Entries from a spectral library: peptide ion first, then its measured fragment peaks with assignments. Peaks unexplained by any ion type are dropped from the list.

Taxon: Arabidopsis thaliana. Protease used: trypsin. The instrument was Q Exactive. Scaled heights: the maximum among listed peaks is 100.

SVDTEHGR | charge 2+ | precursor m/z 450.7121
72.082	19	imm(V)
110.072	11	imm(H)
112.087	4	imm(R-NH3)
159.113	100	a2
175.119	8	y1
187.108	15	b2
195.087	1	internal-HG
232.141	4	y2
302.137	1	b3
357.661	3	y6^2
369.199	18	y3
498.242	6	y4
599.289	14	y5
696.306	4	y6-H2O
697.292	4	y6-NH3
714.316	29	y6
Match confidence: 0.99

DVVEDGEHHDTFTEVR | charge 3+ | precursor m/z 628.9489
158.092	5	y1-NH3
175.119	28	y1
187.108	100	a2
201.123	12	internal-VE-CO
215.103	29	b2
229.119	5	internal-VE
274.186	30	y2
275.125	2	internal-HH
502.746	2	y8^2
504.278	5	y4
571.277	18	y9^2
651.345	4	y5
664.309	4	y11^2
664.805	6	y11^2+i
721.815	9	y12^2
752.398	30	y6
777.328	8	y13-H2O^2
777.839	6	y13-NH3^2
786.342	6	y13^2
835.859	6	y14^2
867.418	35	y7
1004.482	42	y8
1141.546	5	y9
Match confidence: 0.99

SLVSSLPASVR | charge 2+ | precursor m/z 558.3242
86.097	100	imm(L/I)
112.087	3	imm(R-NH3)
141.102	3	internal-PA-CO
158.092	1	y1-NH3
169.098	4	internal-PA
173.128	69	a2
175.119	31	y1
187.107	16	internal-VS
201.123	42	b2
256.128	5	internal-PAS
512.281	5	y5-NH3
529.308	34	y5
642.392	3	y6
729.420	10	y7
816.455	39	y8
915.522	18	y9
Match confidence: 0.99